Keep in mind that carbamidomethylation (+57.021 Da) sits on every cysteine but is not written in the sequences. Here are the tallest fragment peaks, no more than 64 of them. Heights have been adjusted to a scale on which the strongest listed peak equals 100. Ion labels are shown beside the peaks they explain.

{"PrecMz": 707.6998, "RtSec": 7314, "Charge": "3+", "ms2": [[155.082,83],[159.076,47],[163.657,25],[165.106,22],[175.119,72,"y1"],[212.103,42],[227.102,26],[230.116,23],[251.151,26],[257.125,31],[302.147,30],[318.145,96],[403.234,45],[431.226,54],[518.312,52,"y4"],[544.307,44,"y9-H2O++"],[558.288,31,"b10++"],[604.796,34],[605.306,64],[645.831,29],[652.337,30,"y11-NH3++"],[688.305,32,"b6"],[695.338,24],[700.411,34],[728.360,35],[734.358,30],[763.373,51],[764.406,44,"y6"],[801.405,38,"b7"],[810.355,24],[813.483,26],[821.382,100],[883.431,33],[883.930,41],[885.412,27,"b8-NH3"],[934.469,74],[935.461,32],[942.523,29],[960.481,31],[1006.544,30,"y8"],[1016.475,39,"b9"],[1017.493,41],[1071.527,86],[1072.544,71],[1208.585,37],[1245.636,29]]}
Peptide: VRDEMGLTNVEIM[+15.9949]VPFVR (0.90)
Error: +0.8 ppm; Intensity explained: 23%; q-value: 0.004; Protein: Phosphoenolpyruvate synthase (pps, Q1LNE0); Residues: 635-652; Measured neutral mass: 2120.078 Da; Residues the ladder does not order: V1-G6, T8-N9, E11-I12, M13-V14, P15-V17

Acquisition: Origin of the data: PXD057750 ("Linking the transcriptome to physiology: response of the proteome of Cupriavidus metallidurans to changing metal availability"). Derived from Cupriavidus metallidurans CH34. Ultrasonication, ultracentrifugation into soluble and membrane fractions, SP3 digestion with trypsin/Lys-C, C18 cleanup; 180 min nanoLC gradient, Orbitrap Exploris 480 with FAIMS, label-free. Experimental condition: medium: Tris-buffered mineral salt medium with sodium gluconate. The proteins underwent trypsin digestion. Instrument and fragmentation method: Orbitrap Exploris 480, HCD.